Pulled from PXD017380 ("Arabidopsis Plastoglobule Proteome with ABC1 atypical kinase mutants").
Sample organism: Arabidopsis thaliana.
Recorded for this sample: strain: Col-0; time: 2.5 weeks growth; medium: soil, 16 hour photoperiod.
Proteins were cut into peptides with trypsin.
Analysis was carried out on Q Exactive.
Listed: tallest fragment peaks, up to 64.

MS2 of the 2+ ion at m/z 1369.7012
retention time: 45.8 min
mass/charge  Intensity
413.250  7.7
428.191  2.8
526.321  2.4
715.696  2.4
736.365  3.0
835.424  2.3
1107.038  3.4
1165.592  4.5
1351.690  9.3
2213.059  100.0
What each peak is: b5 526.321, y7 736.365, y8 835.424, y21^2+ 1107.038, y11 1165.592, y13 1351.690, y21 2213.059
Top candidate: GLELIPSENFTSVSVMQAVGSVMTNK
Match confidence: tentative, 60%